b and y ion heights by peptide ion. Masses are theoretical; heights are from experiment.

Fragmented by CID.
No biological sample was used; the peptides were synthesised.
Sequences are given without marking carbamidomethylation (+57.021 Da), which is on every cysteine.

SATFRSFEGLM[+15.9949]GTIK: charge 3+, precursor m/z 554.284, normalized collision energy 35
- 147.113 : 1% <y1>
- 159.076 : 1% <b2>
- 181.126 : 1% <y3^2>
- 260.124 : 3% <b3>
- 260.197 : 3% <y2>
- 282.150 : 1% <b5^2>
- 283.154 : 1% <y5^2>
- 325.666 : 1% <b6^2>
- 339.696 : 2% <y6^2>
- 361.245 : 2% <y3>
- 368.207 : 7% <y7^2>
- 399.201 : 2% <b7^2>
- 407.193 : 1% <b4>
- 418.266 : 9% <y4>
- 432.728 : 2% <y8^2>
- 463.722 : 9% <b8^2>
- 492.233 : 3% <b9^2>
- 506.263 : 2% <y9^2>
- 548.775 : 21% <b10^2>
- 549.779 : 1% <y10^2>
- 563.294 : 2% <b5>
- 565.301 : 14% <y5>
- 622.292 : 5% <b11^2>
- 627.829 : 6% <y11^2>
- 650.326 : 2% <b6>
- 650.803 : 2% <b12^2>
- 678.385 : 11% <y6>
- 701.327 : 29% <b13^2>
- 701.363 : 29% <y12^2>
- 735.407 : 22% <y7>
- 751.887 : 100% <y13^2>
- 757.869 : 8% <b14^2>
- 787.406 : 2% <y14^2>
- 797.394 : 2% <b7>
- 864.450 : 6% <y8>
- 926.437 : 3% <b8>
- 983.458 : 1% <b9>
- 1011.518 : 1% <y9>
- 1096.542 : 1% <b10>
- 1098.550 : 1% <y10>
- 1243.578 : 1% <b11>
- 1254.651 : 1% <y11>

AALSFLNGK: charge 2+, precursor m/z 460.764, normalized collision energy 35
- 143.081 : 11% <b2>
- 147.113 : 1% <y1>
- 204.134 : 5% <y2>
- 256.166 : 24% <b3>
- 289.668 : 1% <y5^2>
- 318.177 : 18% <y3>
- 333.184 : 1% <y6^2>
- 343.198 : 18% <b4>
- 389.727 : 100% <y7^2>
- 425.245 : 5% <y8^2>
- 431.261 : 32% <y4>
- 490.266 : 12% <b5>
- 578.330 : 45% <y5>
- 603.350 : 14% <b6>
- 665.362 : 100% <y6>
- 717.393 : 11% <b7>
- 774.414 : 1% <b8>
- 778.446 : 68% <y7>
- 849.483 : 2% <y8>

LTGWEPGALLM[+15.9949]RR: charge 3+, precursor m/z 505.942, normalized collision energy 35
- 175.119 : 1% <y1>
- 215.139 : 8% <b2>
- 272.160 : 1% <b3>
- 296.173 : 1% <y4^2>
- 331.220 : 1% <y2>
- 352.715 : 1% <y5^2>
- 388.234 : 1% <y6^2>
- 416.745 : 1% <y7^2>
- 458.240 : 1% <b4>
- 465.271 : 8% <y8^2>
- 529.792 : 9% <y9^2>
- 587.282 : 1% <b5>
- 591.340 : 1% <y4>
- 622.832 : 6% <y10^2>
- 651.343 : 100% <y11^2>
- 671.353 : 2% <b12^2>
- 684.335 : 1% <b6>
- 701.867 : 17% <y12^2>
- 704.424 : 1% <y5>
- 775.461 : 1% <y6>
- 925.478 : 1% <b9>

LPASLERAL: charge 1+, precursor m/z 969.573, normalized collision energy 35
- 282.181 : 1% <b3>
- 359.240 : 32% <y3>
- 369.213 : 5% <b4>
- 482.297 : 4% <b5>
- 488.283 : 6% <y4>
- 601.367 : 8% <y5>
- 611.340 : 10% <b6>
- 688.399 : 35% <y6>
- 759.436 : 37% <y7>
- 767.441 : 92% <b7>
- 838.478 : 42% <b8>
- 856.489 : 100% <y8>

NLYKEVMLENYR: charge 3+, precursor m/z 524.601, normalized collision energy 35
- 175.119 : 6% <y1>
- 228.134 : 12% <b2>
- 260.150 : 3% <b4^2>
- 291.138 : 4% <y4^2>
- 338.182 : 4% <y2>
- 347.680 : 18% <y5^2>
- 374.205 : 7% <b6^2>
- 391.198 : 6% <b3>
- 413.200 : 10% <y6^2>
- 439.726 : 27% <b7^2>
- 452.225 : 16% <y3>
- 462.734 : 8% <y7^2>
- 496.268 : 100% <b8^2>
- 519.293 : 11% <b4>
- 560.789 : 8% <b9^2>
- 581.268 : 27% <y4>
- 591.303 : 9% <y9^2>
- 617.810 : 7% <b10^2>
- 648.335 : 8% <b5>
- 672.834 : 84% <y10^2>
- 694.352 : 24% <y5>
- 699.342 : 5% <b11^2>
- 729.376 : 14% <y11^2>
- 747.404 : 14% <b6>
- 825.392 : 4% <y6>
- 878.444 : 15% <b7>
- 991.528 : 1% <b8>

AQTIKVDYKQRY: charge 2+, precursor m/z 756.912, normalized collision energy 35
- 301.151 : 14% <b3>
- 321.203 : 1% <b6^2>
- 338.182 : 6% <y2>
- 414.235 : 8% <b4>
- 460.248 : 1% <b8^2>
- 466.241 : 17% <y3>
- 486.251 : 2% <y7^2>
- 524.295 : 1% <b9^2>
- 542.330 : 4% <b5>
- 550.298 : 20% <y8^2>
- 588.325 : 3% <b10^2>
- 594.336 : 37% <y4>
- 606.840 : 22% <y9^2>
- 641.398 : 25% <b6>
- 657.364 : 68% <y10^2>
- 666.375 : 46% <b11^2>
- 721.394 : 8% <y11^2>
- 757.399 : 1% <y5>
- 872.426 : 81% <y6>
- 919.488 : 7% <b8>
- 971.495 : 100% <y7>
- 1047.583 : 9% <b9>
- 1099.589 : 73% <y8>
- 1175.642 : 4% <b10>
- 1212.674 : 14% <y9>
- 1313.721 : 18% <y10>
- 1441.780 : 1% <y11>

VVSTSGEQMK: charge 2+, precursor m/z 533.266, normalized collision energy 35
- 199.144 : 26% <b2>
- 278.153 : 2% <y2>
- 286.176 : 4% <b3>
- 340.158 : 1% <y6^2>
- 387.224 : 3% <b4>
- 406.212 : 3% <y3>
- 434.197 : 9% <y8^2>
- 474.256 : 7% <b5>
- 483.732 : 3% <y9^2>
- 592.276 : 13% <y5>
- 660.320 : 4% <b7>
- 679.308 : 12% <y6>
- 780.356 : 7% <y7>
- 788.378 : 1% <b8>
- 867.388 : 100% <y8>
- 919.419 : 4% <b9>
- 966.456 : 1% <y9>

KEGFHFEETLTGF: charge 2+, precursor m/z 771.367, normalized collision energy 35
- 223.108 : 1% <y2>
- 258.145 : 1% <b2>
- 315.166 : 1% <b3>
- 324.155 : 10% <y3>
- 437.239 : 3% <y4>
- 438.206 : 1% <b7^2>
- 462.235 : 4% <b4>
- 502.727 : 2% <b8^2>
- 538.287 : 4% <y5>
- 553.251 : 6% <b9^2>
- 599.294 : 15% <b5>
- 609.793 : 29% <b10^2>
- 614.288 : 2% <y10^2>
- 642.798 : 5% <y11^2>
- 660.317 : 100% <b11^2>
- 667.330 : 6% <y6>
- 688.828 : 58% <b12^2>
- 707.320 : 1% <y12^2>
- 746.362 : 14% <b6>
- 796.372 : 3% <y7>
- 875.405 : 12% <b7>
- 943.441 : 7% <y8>
- 1004.447 : 14% <b8>
- 1080.500 : 7% <y9>
- 1105.495 : 11% <b9>
- 1218.579 : 37% <b10>
- 1227.568 : 1% <y10>
- 1284.589 : 3% <y11>
- 1319.627 : 3% <b11>
- 1376.648 : 1% <b12>
- 1413.632 : 2% <y12>

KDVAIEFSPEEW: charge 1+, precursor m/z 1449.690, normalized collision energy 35
- 414.235 : 2% <b4>
- 463.182 : 1% <y3>
- 527.319 : 16% <b5>
- 560.235 : 30% <y4>
- 647.267 : 11% <y5>
- 656.361 : 26% <b6>
- 794.336 : 4% <y6>
- 803.430 : 38% <b7>
- 890.462 : 100% <b8>
- 923.378 : 5% <y7>
- 987.515 : 4% <b9>
- 1036.462 : 5% <y8>
- 1107.499 : 1% <y9>
- 1116.557 : 16% <b10>
- 1206.568 : 2% <y10>
- 1245.600 : 48% <b11>
- 1321.595 : 1% <y11>

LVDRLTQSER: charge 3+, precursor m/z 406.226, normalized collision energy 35
- 175.119 : 1% <y1>
- 196.100 : 1% <y3^2>
- 213.160 : 12% <b2>
- 242.648 : 1% <b4^2>
- 260.130 : 1% <y4^2>
- 299.190 : 1% <b5^2>
- 304.162 : 1% <y2>
- 310.654 : 1% <y5^2>
- 328.187 : 1% <b3>
- 349.713 : 4% <b6^2>
- 367.196 : 1% <y6^2>
- 391.194 : 7% <y3>
- 413.743 : 1% <b7^2>
- 445.246 : 3% <y7^2>
- 457.259 : 1% <b8^2>
- 484.288 : 1% <b4>
- 502.760 : 100% <y8^2>
- 519.252 : 6% <y4>
- 552.294 : 29% <y9^2>
- 597.372 : 1% <b5>
- 620.300 : 1% <y5>
- 698.420 : 1% <b6>
- 733.384 : 1% <y6>
- 826.478 : 1% <b7>

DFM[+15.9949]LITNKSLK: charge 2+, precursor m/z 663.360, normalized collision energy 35
- 260.197 : 4% <y2>
- 263.103 : 5% <b2>
- 295.187 : 3% <y5^2>
- 347.229 : 15% <y3>
- 402.253 : 3% <y7^2>
- 410.138 : 43% <b3>
- 458.795 : 12% <y8^2>
- 475.324 : 12% <y4>
- 490.250 : 2% <b8^2>
- 523.222 : 40% <b4>
- 532.313 : 49% <y9^2>
- 589.367 : 22% <y5>
- 590.308 : 10% <b10^2>
- 605.847 : 100% <y10^2>
- 636.306 : 20% <b5>
- 690.414 : 85% <y6>
- 737.354 : 7% <b6>
- 803.499 : 58% <y7>
- 851.397 : 2% <b7>
- 916.583 : 46% <y8>
- 979.492 : 4% <b8>
- 1063.618 : 7% <y9>
- 1066.524 : 14% <b9>
- 1179.608 : 23% <b10>
- 1210.686 : 1% <y10>

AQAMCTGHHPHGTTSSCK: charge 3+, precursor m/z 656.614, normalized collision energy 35
- 200.103 : 2% <b2>
- 271.140 : 12% <b3>
- 291.631 : 1% <y5^2>
- 307.143 : 1% <y2>
- 394.175 : 1% <y3>
- 402.181 : 1% <b4>
- 429.173 : 2% <b8^2>
- 439.195 : 2% <y8^2>
- 481.208 : 1% <y4>
- 487.722 : 5% <y9^2>
- 556.251 : 6% <y10^2>
- 614.759 : 1% <b11^2>
- 624.781 : 10% <y11^2>
- 703.815 : 10% <y13^2>
- 740.324 : 5% <y7>
- 783.830 : 29% <y14^2>
- 787.833 : 1% <b15^2>
- 831.349 : 1% <b16^2>
- 849.351 : 32% <y15^2>
- 857.339 : 5% <b8>
- 884.869 : 100% <y16^2>
- 911.364 : 2% <b17^2>
- 974.436 : 8% <y9>
- 994.398 : 7% <b9>
- 1111.495 : 2% <y10>
- 1305.575 : 1% <y12>

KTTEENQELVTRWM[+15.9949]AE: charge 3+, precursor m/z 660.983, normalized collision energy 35
- 219.098 : 7% <y2>
- 230.150 : 1% <b2>
- 295.145 : 1% <b5^2>
- 331.198 : 1% <b3>
- 352.167 : 1% <b6^2>
- 366.133 : 3% <y3>
- 405.184 : 2% <y6^2>
- 416.196 : 1% <b7^2>
- 454.718 : 2% <y7^2>
- 460.240 : 1% <b4>
- 480.717 : 4% <b8^2>
- 511.260 : 3% <y8^2>
- 537.259 : 12% <b9^2>
- 552.212 : 14% <y4>
- 575.782 : 2% <y9^2>
- 586.793 : 16% <b10^2>
- 589.283 : 6% <b5>
- 637.317 : 6% <b11^2>
- 639.811 : 24% <y10^2>
- 703.326 : 2% <b6>
- 708.313 : 5% <y5>
- 715.368 : 35% <b12^2>
- 761.354 : 2% <y12^2>
- 808.407 : 24% <b13^2>
- 809.361 : 27% <y6>
- 831.384 : 2% <b7>
- 876.399 : 1% <y14^2>
- 881.925 : 100% <b14^2>
- 908.429 : 13% <y7>
- 917.444 : 51% <b15^2>
- 926.923 : 7% <y15^2>
- 960.427 : 4% <b8>
- 1021.514 : 2% <y8>
- 1073.511 : 3% <b9>
- 1150.556 : 1% <y9>
- 1172.579 : 1% <b10>
- 1273.627 : 1% <b11>